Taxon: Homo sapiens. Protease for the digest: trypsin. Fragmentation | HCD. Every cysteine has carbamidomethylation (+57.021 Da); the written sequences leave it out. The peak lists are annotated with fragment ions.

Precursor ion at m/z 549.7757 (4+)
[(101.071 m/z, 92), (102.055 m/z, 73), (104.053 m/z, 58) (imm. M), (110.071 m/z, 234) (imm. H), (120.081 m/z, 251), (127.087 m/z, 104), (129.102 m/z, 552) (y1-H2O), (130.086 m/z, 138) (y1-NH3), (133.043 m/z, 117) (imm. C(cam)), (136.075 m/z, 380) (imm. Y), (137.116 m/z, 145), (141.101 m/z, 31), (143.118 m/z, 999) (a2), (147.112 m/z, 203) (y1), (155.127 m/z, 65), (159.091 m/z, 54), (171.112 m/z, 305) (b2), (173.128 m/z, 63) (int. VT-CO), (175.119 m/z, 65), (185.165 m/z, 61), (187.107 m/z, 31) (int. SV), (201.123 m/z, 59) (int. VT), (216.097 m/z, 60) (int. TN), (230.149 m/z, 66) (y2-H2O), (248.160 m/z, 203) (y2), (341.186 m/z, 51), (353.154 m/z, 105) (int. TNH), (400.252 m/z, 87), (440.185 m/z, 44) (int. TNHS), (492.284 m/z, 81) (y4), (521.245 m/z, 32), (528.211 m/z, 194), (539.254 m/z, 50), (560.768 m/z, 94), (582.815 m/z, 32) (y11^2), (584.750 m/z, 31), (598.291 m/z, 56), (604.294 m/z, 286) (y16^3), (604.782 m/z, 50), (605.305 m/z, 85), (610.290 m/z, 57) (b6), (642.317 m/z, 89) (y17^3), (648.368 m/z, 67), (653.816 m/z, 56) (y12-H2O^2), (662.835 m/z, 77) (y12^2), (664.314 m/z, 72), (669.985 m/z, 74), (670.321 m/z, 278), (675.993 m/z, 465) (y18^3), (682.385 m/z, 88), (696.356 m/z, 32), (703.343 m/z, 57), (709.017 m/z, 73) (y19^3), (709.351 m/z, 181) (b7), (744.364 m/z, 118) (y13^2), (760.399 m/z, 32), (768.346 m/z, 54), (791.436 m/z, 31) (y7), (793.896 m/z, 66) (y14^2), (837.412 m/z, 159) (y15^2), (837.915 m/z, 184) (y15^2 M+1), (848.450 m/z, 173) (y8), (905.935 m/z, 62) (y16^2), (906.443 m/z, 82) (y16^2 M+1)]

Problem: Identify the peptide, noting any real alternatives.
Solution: AVTNHSVYCSTKGALDMLTK
Chance of being right: 99%
Runners-up: none found